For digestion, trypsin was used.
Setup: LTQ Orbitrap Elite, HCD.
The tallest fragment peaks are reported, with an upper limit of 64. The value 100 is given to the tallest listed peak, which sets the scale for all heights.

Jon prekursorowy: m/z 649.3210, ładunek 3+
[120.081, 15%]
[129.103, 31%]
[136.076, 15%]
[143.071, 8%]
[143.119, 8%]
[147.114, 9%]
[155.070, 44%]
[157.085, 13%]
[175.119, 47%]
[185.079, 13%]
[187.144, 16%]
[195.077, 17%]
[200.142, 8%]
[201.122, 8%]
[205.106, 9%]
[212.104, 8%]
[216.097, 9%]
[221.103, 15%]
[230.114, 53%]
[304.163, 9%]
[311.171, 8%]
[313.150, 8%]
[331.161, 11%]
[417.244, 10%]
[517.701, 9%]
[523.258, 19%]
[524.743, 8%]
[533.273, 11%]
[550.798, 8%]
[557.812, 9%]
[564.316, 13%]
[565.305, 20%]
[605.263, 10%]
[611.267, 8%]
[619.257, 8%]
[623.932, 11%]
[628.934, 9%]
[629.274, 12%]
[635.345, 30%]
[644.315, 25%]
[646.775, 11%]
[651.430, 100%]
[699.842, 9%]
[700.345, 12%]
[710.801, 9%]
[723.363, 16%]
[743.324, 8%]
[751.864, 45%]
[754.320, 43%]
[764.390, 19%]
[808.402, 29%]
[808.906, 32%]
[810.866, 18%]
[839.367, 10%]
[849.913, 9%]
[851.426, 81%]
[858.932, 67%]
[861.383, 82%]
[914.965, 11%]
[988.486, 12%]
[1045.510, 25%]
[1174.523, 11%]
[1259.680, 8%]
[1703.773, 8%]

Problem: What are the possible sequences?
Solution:
#1 TQTLSQLEH[Carbamidomethyl]SEAFIER	0.90

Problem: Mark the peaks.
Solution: 851.426 = y7; 858.932 = y14++; 230.114 = b2; 175.119 = y1; 751.864 = y12++; 808.906 = y13++ M+1; 635.345 = y5; 808.402 = y13++; 644.315 = y10++; 1045.510 = y8; 764.390 = y6; 523.258 = y8++; 120.081 = imm. F; 564.316 = y4; 700.345 = y11-NH3++ M+1; 331.161 = b3; 417.244 = y3; 699.842 = y11-NH3++; 304.163 = y2; 216.097 = int. SQ; 849.913 = y14-H2O++; 201.122 = int. LS; 212.104 = b2-H2O; 313.150 = b3-H2O

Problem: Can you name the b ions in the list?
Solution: b2 and b3.